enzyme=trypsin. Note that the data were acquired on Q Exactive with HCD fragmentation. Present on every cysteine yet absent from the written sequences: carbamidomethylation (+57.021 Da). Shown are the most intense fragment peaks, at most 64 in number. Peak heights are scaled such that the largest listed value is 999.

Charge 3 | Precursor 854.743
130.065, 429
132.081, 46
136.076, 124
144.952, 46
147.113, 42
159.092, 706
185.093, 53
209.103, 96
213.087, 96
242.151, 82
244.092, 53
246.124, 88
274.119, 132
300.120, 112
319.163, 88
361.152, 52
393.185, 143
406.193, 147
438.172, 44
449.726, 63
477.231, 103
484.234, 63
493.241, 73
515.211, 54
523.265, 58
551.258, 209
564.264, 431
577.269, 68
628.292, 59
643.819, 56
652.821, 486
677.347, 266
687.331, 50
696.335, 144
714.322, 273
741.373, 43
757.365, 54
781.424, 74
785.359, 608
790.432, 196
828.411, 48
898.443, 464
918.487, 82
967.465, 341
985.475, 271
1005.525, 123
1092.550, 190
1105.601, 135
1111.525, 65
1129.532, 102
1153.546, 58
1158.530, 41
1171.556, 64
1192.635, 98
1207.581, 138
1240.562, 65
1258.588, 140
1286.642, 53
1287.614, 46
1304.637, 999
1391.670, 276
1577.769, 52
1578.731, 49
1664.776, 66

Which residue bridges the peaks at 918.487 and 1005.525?
Here the gap is 87.038, a match for serine (S) with its residue mass of 87.032.

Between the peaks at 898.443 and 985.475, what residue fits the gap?
The gap comes to 87.032. The residue that fits is serine (S), residue mass 87.032.

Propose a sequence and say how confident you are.
AHDGGIYAISWSPDSSQLLSASGDK (confidence 99%)

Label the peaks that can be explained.
| m/z | ion |
|---|---|
| 136.076 | immonium Y |
| 147.113 | y1 |
| 159.092 | immonium W |
| 185.093 | SP internal |
| 209.103 | b2 |
| 213.087 | PD internal |
| 242.151 | QL internal |
| 274.119 | y6-NH3²⁺ |
| 300.120 | SPD internal |
| 319.163 | y3 |
| 361.152 | SWS internal |
| 393.185 | b8²⁺ |
| 406.193 | y4 |
| 438.172 | b5 |
| 449.726 | b9²⁺ |
| 477.231 | y5 |
| 484.234 | b10-H2O²⁺ |
| 493.241 | b10²⁺ |
| 515.211 | PDSSQ internal |
| 523.265 | a6 |
| 551.258 | b6 |
| 564.264 | y6 |
| 628.292 | PDSSQL internal |
| 643.819 | y13-H2O²⁺ |
| 652.821 | y13²⁺ |
| 677.347 | y7 |
| 687.331 | y14-H2O²⁺ |
| 696.335 | y14²⁺ |
| 714.322 | b7 |
| 757.365 | a8 |
| 785.359 | b8 |
| 790.432 | y8 |
| 898.443 | b9 |
| 918.487 | y9 |
| 967.465 | b10-H2O |
| 985.475 | b10 |
| 1005.525 | y10 |
| 1092.550 | y11 |
| 1153.546 | b11-H2O |
| 1171.556 | b11 |
| 1207.581 | y12 |
| 1258.588 | b12 |
| 1287.614 | y13-NH3 |
| 1304.637 | y13 |
| 1391.670 | y14 |
| 1664.776 | y16 |

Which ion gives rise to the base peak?
m/z 1304.637 is due to y13, that is, the last 13 residues (PDSSQLLSASGDK), charge 1+.

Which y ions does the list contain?
y1, y3, y4, y5, y6, y7, y8, y9, y10, y11, y12, y13, y14 and y16.

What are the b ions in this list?
b2, b5, b6, b7, b8, b9, b10, b11 and b12.

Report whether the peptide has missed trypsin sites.
Missed sites: 0.